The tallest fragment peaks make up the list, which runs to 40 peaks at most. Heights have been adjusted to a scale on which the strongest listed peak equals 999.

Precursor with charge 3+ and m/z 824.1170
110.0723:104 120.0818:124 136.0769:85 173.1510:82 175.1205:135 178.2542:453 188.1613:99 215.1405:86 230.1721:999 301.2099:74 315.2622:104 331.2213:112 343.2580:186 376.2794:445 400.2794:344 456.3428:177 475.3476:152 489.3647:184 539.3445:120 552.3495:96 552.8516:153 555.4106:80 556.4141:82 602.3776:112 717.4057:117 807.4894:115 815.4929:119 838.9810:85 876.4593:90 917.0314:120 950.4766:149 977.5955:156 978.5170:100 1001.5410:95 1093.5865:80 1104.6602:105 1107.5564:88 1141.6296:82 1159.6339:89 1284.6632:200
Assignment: [TMT6plex]-AVPNM[Dioxidation]TVLVPADGVETQQAIR - possible
Measured neutral mass: 2469.329 Da
Assignments:
110.0723 104 none
120.0818 124 none
136.0769 85 none
173.1510 82 none
175.1205 135 y1
178.2542 453 none
188.1613 99 none
215.1405 86 none
230.1721 999 tag ion
301.2099 74 b1
315.2622 104 none
331.2213 112 none
343.2580 186 none
376.2794 445 none
400.2794 344 b2
456.3428 177 none
475.3476 152 none
489.3647 184 none
539.3445 120 none
552.3495 96 none
552.8516 153 none
555.4106 80 none
556.4141 82 none
602.3776 112 none
717.4057 117 none
807.4894 115 none
815.4929 119 none
838.9810 85 none
876.4593 90 none
917.0314 120 none
950.4766 149 none
977.5955 156 none
978.5170 100 none
1001.5410 95 y9
1093.5865 80 none
1104.6602 105 none
1107.5564 88 none
1141.6296 82 none
1159.6339 89 none
1284.6632 200 y12

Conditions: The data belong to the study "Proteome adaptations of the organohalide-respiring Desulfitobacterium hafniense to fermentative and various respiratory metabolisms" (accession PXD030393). Organism: Desulfitobacterium hafniense DCB-2. Sample conditions: strain: DCB-2; material: cells; extract: OFF-Gel peptide fraction; fraction: 02. Enzyme used for proteolysis: trypsin. Recorded with HCD fragmentation (instrument: Orbitrap Fusion Lumos).